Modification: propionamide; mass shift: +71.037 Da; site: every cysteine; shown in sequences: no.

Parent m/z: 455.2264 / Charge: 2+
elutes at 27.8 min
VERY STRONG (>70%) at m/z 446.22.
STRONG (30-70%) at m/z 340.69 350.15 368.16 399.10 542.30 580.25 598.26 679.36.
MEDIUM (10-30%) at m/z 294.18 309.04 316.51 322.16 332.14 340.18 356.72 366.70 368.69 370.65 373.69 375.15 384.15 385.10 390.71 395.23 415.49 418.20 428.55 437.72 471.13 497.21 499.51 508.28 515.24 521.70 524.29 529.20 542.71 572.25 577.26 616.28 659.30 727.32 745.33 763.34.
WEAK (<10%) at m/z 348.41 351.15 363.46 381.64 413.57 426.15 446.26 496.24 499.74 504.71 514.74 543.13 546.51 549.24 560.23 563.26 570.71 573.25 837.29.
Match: ETHFTFK
Confidence in the match: very strong
Lower-ranked matches: none
Share of listed intensity explained: 45%
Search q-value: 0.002
Cleavage: one end was not made by the enzyme
Stretches of unproven order: none
Annotated peaks:
y2 294.18
y5^2+ 340.18
b3-H2O 350.15
b3 368.16
y6^2+ 390.71
y3 395.23
precursor-H2O^2+ 446.22
b4-H2O 497.21
y4-H2O 524.29
y4 542.30
b5-H2O 598.26
b5 616.28
y5 679.36
b6-H2O 745.33
b6 763.34

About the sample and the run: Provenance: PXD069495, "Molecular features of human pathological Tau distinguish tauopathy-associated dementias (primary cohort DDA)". The sample is from Homo sapiens. Sample details: material: cerebral cortex; clinical group: Alzheimer disease; extract: sarkosyl-insoluble fraction. Proteins were subjected to digestion with trypsin. Instrument used: timsTOF Pro.